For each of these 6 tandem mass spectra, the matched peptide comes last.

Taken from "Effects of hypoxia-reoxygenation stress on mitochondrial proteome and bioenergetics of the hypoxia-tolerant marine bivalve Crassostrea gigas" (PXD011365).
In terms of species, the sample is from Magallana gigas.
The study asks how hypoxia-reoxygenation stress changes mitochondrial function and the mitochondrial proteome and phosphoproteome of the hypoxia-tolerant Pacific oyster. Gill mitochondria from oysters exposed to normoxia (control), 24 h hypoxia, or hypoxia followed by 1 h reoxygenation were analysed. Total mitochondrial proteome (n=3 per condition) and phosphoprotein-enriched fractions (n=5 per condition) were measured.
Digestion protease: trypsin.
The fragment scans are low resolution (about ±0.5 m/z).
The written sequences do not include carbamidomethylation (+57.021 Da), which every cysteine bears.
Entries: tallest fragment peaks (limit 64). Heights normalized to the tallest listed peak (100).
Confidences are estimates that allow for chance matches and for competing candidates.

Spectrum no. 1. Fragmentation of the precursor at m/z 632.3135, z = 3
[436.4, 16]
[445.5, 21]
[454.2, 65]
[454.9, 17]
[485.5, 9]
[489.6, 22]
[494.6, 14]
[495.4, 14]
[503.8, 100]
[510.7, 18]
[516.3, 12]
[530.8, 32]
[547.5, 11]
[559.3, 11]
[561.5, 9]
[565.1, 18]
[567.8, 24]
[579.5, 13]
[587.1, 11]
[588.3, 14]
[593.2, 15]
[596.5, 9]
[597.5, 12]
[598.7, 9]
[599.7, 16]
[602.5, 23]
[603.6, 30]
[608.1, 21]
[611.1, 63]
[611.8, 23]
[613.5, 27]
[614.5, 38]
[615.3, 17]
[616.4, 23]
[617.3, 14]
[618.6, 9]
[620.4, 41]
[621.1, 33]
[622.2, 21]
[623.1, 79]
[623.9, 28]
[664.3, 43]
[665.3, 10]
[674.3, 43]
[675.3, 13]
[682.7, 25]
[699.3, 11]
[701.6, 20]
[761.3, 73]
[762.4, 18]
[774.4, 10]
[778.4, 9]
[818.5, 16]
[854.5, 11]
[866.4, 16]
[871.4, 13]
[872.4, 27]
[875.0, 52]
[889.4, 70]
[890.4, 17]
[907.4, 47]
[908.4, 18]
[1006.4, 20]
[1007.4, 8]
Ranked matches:
1. HVEQAVNEVQSGNDQLK 99%
Calculated monoisotopic mass: 1893.9181 Da | Precursor mass error: +0.3 ppm | Intensity explained: 48% | Backbone bonds with an ion: 10 of 16
Ions assigned:
[436.4, 16] (none)
[445.5, 21] (none)
[454.2, 65] (b(8)++)
[454.9, 17] (none)
[485.5, 9] (none)
[489.6, 22] (none)
[494.6, 14] (none)
[495.4, 14] (none)
[503.8, 100] (b(9)++)
[510.7, 18] (none)
[516.3, 12] (none)
[530.8, 32] (none)
[547.5, 11] (none)
[559.3, 11] (none)
[561.5, 9] (none)
[565.1, 18] (none)
[567.8, 24] (b(10)++)
[579.5, 13] (none)
[587.1, 11] (none)
[588.3, 14] (none)
[593.2, 15] (none)
[596.5, 9] (none)
[597.5, 12] (none)
[598.7, 9] (none)
[599.7, 16] (none)
[602.5, 23] (none)
[603.6, 30] (none)
[608.1, 21] (none)
[611.1, 63] (b(11)++)
[611.8, 23] (none)
[613.5, 27] (none)
[614.5, 38] (none)
[615.3, 17] (none)
[616.4, 23] (y(11)++)
[617.3, 14] (y(5))
[618.6, 9] (none)
[620.4, 41] (none)
[621.1, 33] (none)
[622.2, 21] (none)
[623.1, 79] (none)
[623.9, 28] (none)
[664.3, 43] (b(6))
[665.3, 10] (b(6) iso1)
[674.3, 43] (y(6))
[675.3, 13] (y(6) iso1)
[682.7, 25] (none)
[699.3, 11] (none)
[701.6, 20] (y(13)++)
[761.3, 73] (y(7))
[762.4, 18] (y(7) iso1)
[774.4, 10] (none)
[778.4, 9] (b(7))
[818.5, 16] (b(15)++)
[854.5, 11] (none)
[866.4, 16] (none)
[871.4, 13] (none)
[872.4, 27] (none)
[875.0, 52] (b(16)++)
[889.4, 70] (y(8))
[890.4, 17] (y(8) iso1)
[907.4, 47] (b(8))
[908.4, 18] (b(8) iso1)
[1006.4, 20] (b(9))
[1007.4, 8] (b(9) iso1)

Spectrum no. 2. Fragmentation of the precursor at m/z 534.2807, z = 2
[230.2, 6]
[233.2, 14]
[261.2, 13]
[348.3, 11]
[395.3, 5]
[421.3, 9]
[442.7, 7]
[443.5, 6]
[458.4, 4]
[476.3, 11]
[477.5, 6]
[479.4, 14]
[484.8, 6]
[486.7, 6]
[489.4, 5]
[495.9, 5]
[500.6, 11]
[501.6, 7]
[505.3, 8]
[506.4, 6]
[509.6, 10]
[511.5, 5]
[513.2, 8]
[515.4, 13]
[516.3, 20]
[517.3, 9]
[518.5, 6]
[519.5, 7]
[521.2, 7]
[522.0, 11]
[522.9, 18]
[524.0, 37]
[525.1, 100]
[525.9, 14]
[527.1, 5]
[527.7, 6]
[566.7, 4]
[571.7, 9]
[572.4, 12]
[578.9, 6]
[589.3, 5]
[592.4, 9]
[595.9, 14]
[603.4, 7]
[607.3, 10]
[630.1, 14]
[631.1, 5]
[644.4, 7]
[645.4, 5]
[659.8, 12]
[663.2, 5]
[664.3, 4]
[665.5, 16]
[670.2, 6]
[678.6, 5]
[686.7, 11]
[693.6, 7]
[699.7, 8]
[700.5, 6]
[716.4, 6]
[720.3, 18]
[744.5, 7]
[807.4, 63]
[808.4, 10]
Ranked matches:
1. LFSQLMSNK 99%
Calculated monoisotopic mass: 1066.5481 Da | Precursor mass error: -1.2 ppm | Intensity explained: 38% | Backbone bonds with an ion: 4 of 8
Ions assigned:
[230.2, 6] (none)
[233.2, 14] (a(2))
[261.2, 13] (y(2) or b(2))
[348.3, 11] (y(3) or b(3))
[395.3, 5] (none)
[421.3, 9] (none)
[442.7, 7] (none)
[443.5, 6] (none)
[458.4, 4] (none)
[476.3, 11] (b(4))
[477.5, 6] (none)
[479.4, 14] (y(4))
[484.8, 6] (none)
[486.7, 6] (none)
[489.4, 5] (none)
[495.9, 5] (none)
[500.6, 11] (none)
[501.6, 7] (none)
[505.3, 8] (none)
[506.4, 6] (none)
[509.6, 10] (none)
[511.5, 5] (none)
[513.2, 8] (none)
[515.4, 13] (none)
[516.3, 20] (none)
[517.3, 9] (none)
[518.5, 6] (none)
[519.5, 7] (none)
[521.2, 7] (none)
[522.0, 11] (none)
[522.9, 18] (none)
[524.0, 37] (none)
[525.1, 100] (p-H2O++)
[525.9, 14] (none)
[527.1, 5] (none)
[527.7, 6] (none)
[566.7, 4] (none)
[571.7, 9] (none)
[572.4, 12] (b(5)-NH3)
[578.9, 6] (none)
[589.3, 5] (b(5))
[592.4, 9] (y(5))
[595.9, 14] (none)
[603.4, 7] (none)
[607.3, 10] (none)
[630.1, 14] (none)
[631.1, 5] (none)
[644.4, 7] (none)
[645.4, 5] (none)
[659.8, 12] (none)
[663.2, 5] (none)
[664.3, 4] (none)
[665.5, 16] (none)
[670.2, 6] (none)
[678.6, 5] (none)
[686.7, 11] (none)
[693.6, 7] (none)
[699.7, 8] (none)
[700.5, 6] (none)
[716.4, 6] (none)
[720.3, 18] (y(6))
[744.5, 7] (none)
[807.4, 63] (y(7))
[808.4, 10] (y(7) iso1)

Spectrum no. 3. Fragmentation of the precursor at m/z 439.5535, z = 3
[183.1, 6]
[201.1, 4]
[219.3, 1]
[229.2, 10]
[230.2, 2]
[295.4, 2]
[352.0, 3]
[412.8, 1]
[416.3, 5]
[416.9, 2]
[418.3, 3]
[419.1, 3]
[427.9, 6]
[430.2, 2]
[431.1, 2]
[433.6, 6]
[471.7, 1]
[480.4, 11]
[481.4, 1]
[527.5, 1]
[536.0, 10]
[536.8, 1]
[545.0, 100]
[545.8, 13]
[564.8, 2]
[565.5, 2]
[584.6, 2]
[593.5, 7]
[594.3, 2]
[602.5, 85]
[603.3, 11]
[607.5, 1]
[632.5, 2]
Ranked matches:
1. LDEQEIERER 99%
Calculated monoisotopic mass: 1315.6368 Da | Precursor mass error: +1.4 ppm | Intensity explained: 75% | Backbone bonds with an ion: 5 of 9
Ions assigned:
[183.1, 6] (none)
[201.1, 4] (a(2))
[219.3, 1] (none)
[229.2, 10] (b(2))
[230.2, 2] (none)
[295.4, 2] (none)
[352.0, 3] (y(5)++)
[412.8, 1] (none)
[416.3, 5] (y(6)++)
[416.9, 2] (none)
[418.3, 3] (none)
[419.1, 3] (none)
[427.9, 6] (none)
[430.2, 2] (none)
[431.1, 2] (none)
[433.6, 6] (p-H2O+++)
[471.7, 1] (none)
[480.4, 11] (y(7)++)
[481.4, 1] (none)
[527.5, 1] (none)
[536.0, 10] (y(8)-H2O++)
[536.8, 1] (none)
[545.0, 100] (y(8)++)
[545.8, 13] (none)
[564.8, 2] (none)
[565.5, 2] (none)
[584.6, 2] (none)
[593.5, 7] (none)
[594.3, 2] (none)
[602.5, 85] (y(9)++)
[603.3, 11] (none)
[607.5, 1] (none)
[632.5, 2] (none)

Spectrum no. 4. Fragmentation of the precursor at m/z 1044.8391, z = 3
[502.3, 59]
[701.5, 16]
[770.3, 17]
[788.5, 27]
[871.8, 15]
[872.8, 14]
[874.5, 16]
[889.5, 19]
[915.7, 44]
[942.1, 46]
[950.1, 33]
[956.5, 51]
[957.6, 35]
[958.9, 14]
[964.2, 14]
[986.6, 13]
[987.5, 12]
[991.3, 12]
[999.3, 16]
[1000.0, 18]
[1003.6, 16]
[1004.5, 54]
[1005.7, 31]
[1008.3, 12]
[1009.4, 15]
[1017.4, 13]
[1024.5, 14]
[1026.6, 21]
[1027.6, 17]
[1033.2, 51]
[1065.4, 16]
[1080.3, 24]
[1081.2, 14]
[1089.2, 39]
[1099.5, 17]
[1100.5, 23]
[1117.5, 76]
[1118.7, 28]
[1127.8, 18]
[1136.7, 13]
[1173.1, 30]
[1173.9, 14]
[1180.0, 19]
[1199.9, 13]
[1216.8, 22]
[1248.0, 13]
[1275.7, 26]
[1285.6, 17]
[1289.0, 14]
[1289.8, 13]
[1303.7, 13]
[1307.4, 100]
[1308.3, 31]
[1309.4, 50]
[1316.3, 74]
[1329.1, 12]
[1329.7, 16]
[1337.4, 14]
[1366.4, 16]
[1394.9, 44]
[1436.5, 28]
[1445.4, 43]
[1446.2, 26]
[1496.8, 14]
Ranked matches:
1. SGFPIPEDIPFEDLSNASVIDTSNANGTPK 90%
Calculated monoisotopic mass: 3131.4935 Da | Precursor mass error: +0.6 ppm | Intensity explained: 52% | Backbone bonds with an ion: 14 of 29
Ions assigned:
[502.3, 59] (b(5))
[701.5, 16] (y(7))
[770.3, 17] (none)
[788.5, 27] (y(8) or y(16)++)
[871.8, 15] (none)
[872.8, 14] (none)
[874.5, 16] (none)
[889.5, 19] (y(9))
[915.7, 44] (b(17)++)
[942.1, 46] (none)
[950.1, 33] (b(18)-H2O++)
[956.5, 51] (b(9))
[957.6, 35] (b(9) iso1)
[958.9, 14] (b(18)++)
[964.2, 14] (none)
[986.6, 13] (none)
[987.5, 12] (none)
[991.3, 12] (none)
[999.3, 16] (none)
[1000.0, 18] (none)
[1003.6, 16] (none)
[1004.5, 54] (y(10))
[1005.7, 31] (y(10) iso1)
[1008.3, 12] (none)
[1009.4, 15] (none)
[1017.4, 13] (none)
[1024.5, 14] (none)
[1026.6, 21] (none)
[1027.6, 17] (none)
[1033.2, 51] (none)
[1065.4, 16] (none)
[1080.3, 24] (none)
[1081.2, 14] (none)
[1089.2, 39] (y(21)++)
[1099.5, 17] (none)
[1100.5, 23] (y(11)-NH3)
[1117.5, 76] (y(11))
[1118.7, 28] (y(11) iso1)
[1127.8, 18] (none)
[1136.7, 13] (y(22)-H2O++)
[1173.1, 30] (b(22)++)
[1173.9, 14] (none)
[1180.0, 19] (none)
[1199.9, 13] (none)
[1216.8, 22] (b(23)++)
[1248.0, 13] (none)
[1275.7, 26] (none)
[1285.6, 17] (none)
[1289.0, 14] (none)
[1289.8, 13] (none)
[1303.7, 13] (y(13))
[1307.4, 100] (none)
[1308.3, 31] (none)
[1309.4, 50] (b(25)++)
[1316.3, 74] (y(25)++)
[1329.1, 12] (none)
[1329.7, 16] (b(12))
[1337.4, 14] (none)
[1366.4, 16] (b(26)++)
[1394.9, 44] (b(27)++)
[1436.5, 28] (none)
[1445.4, 43] (b(28)++)
[1446.2, 26] (none)
[1496.8, 14] (none)

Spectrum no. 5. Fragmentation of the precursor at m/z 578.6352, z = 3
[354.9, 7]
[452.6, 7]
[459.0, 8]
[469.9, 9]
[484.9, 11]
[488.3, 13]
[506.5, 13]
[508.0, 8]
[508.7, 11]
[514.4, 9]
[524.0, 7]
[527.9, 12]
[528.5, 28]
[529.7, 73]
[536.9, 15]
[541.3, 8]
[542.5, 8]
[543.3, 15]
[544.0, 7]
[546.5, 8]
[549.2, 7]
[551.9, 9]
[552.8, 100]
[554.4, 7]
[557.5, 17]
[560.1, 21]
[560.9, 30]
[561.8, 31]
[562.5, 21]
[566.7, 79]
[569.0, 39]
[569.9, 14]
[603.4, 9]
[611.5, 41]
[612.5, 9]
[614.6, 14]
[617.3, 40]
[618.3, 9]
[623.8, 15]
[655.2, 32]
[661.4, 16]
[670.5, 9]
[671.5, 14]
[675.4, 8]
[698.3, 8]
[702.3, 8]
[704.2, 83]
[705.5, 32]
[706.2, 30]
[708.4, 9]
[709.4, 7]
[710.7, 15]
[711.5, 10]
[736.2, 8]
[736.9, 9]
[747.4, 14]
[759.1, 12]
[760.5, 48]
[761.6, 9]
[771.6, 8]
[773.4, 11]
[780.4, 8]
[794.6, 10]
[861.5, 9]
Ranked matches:
1. SSSLLDVQNETATQIK 99%
Calculated monoisotopic mass: 1732.8843 Da | Precursor mass error: -0.3 ppm | Intensity explained: 15% | Backbone bonds with an ion: 8 of 15
Ions assigned:
[354.9, 7] (none)
[452.6, 7] (y(8)++)
[459.0, 8] (none)
[469.9, 9] (none)
[484.9, 11] (none)
[488.3, 13] (b(5))
[506.5, 13] (none)
[508.0, 8] (none)
[508.7, 11] (none)
[514.4, 9] (none)
[524.0, 7] (none)
[527.9, 12] (none)
[528.5, 28] (none)
[529.7, 73] (none)
[536.9, 15] (none)
[541.3, 8] (none)
[542.5, 8] (none)
[543.3, 15] (none)
[544.0, 7] (none)
[546.5, 8] (none)
[549.2, 7] (none)
[551.9, 9] (none)
[552.8, 100] (none)
[554.4, 7] (none)
[557.5, 17] (none)
[560.1, 21] (none)
[560.9, 30] (none)
[561.8, 31] (none)
[562.5, 21] (none)
[566.7, 79] (y(10)++)
[569.0, 39] (none)
[569.9, 14] (none)
[603.4, 9] (b(6))
[611.5, 41] (none)
[612.5, 9] (none)
[614.6, 14] (none)
[617.3, 40] (none)
[618.3, 9] (none)
[623.8, 15] (y(11)++ or b(12)++)
[655.2, 32] (none)
[661.4, 16] (y(6))
[670.5, 9] (none)
[671.5, 14] (none)
[675.4, 8] (none)
[698.3, 8] (none)
[702.3, 8] (b(7))
[704.2, 83] (none)
[705.5, 32] (none)
[706.2, 30] (none)
[708.4, 9] (none)
[709.4, 7] (none)
[710.7, 15] (none)
[711.5, 10] (none)
[736.2, 8] (none)
[736.9, 9] (y(13)++)
[747.4, 14] (none)
[759.1, 12] (none)
[760.5, 48] (none)
[761.6, 9] (none)
[771.6, 8] (none)
[773.4, 11] (y(7)-NH3)
[780.4, 8] (y(14)++)
[794.6, 10] (b(15)++)
[861.5, 9] (none)

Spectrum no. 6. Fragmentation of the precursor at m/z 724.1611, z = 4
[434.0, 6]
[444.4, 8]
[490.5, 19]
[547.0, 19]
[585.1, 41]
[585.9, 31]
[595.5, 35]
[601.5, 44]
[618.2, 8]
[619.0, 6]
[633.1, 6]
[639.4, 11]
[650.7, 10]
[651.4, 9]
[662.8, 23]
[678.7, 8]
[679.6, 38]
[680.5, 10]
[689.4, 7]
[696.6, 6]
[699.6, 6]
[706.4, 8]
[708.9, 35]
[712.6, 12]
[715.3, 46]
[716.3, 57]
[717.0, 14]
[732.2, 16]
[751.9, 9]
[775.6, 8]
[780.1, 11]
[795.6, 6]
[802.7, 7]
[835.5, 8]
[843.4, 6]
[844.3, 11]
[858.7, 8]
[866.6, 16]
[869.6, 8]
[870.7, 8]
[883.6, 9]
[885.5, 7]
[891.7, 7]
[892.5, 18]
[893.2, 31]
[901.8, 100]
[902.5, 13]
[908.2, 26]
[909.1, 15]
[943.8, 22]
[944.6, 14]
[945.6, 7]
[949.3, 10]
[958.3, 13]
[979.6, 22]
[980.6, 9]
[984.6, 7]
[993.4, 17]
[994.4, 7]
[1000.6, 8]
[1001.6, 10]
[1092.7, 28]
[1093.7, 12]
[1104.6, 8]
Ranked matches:
1. VGLIQNQIILPTTAPVPQQIESLHQR 90%
Calculated monoisotopic mass: 2892.6185 Da | Precursor mass error: -1.1 ppm | Intensity explained: 31% | Backbone bonds with an ion: 6 of 25
Ions assigned:
[434.0, 6] (none)
[444.4, 8] (none)
[490.5, 19] (none)
[547.0, 19] (none)
[585.1, 41] (none)
[585.9, 31] (none)
[595.5, 35] (b(11)++ or y(16)-H2O+++)
[601.5, 44] (y(16)+++)
[618.2, 8] (none)
[619.0, 6] (none)
[633.1, 6] (none)
[639.4, 11] (y(17)+++)
[650.7, 10] (none)
[651.4, 9] (none)
[662.8, 23] (none)
[678.7, 8] (none)
[679.6, 38] (none)
[680.5, 10] (none)
[689.4, 7] (none)
[696.6, 6] (b(13)++)
[699.6, 6] (none)
[706.4, 8] (none)
[708.9, 35] (none)
[712.6, 12] (none)
[715.3, 46] (none)
[716.3, 57] (none)
[717.0, 14] (none)
[732.2, 16] (b(14)++)
[751.9, 9] (y(13)++)
[775.6, 8] (none)
[780.1, 11] (none)
[795.6, 6] (none)
[802.7, 7] (y(14)++)
[835.5, 8] (none)
[843.4, 6] (none)
[844.3, 11] (none)
[858.7, 8] (none)
[866.6, 16] (b(8))
[869.6, 8] (none)
[870.7, 8] (none)
[883.6, 9] (none)
[885.5, 7] (none)
[891.7, 7] (none)
[892.5, 18] (none)
[893.2, 31] (none)
[901.8, 100] (y(16)++)
[902.5, 13] (none)
[908.2, 26] (none)
[909.1, 15] (none)
[943.8, 22] (none)
[944.6, 14] (none)
[945.6, 7] (none)
[949.3, 10] (none)
[958.3, 13] (y(17)++)
[979.6, 22] (b(9))
[980.6, 9] (b(9) iso1)
[984.6, 7] (none)
[993.4, 17] (none)
[994.4, 7] (none)
[1000.6, 8] (none)
[1001.6, 10] (none)
[1092.7, 28] (b(10))
[1093.7, 12] (b(10) iso1)
[1104.6, 8] (none)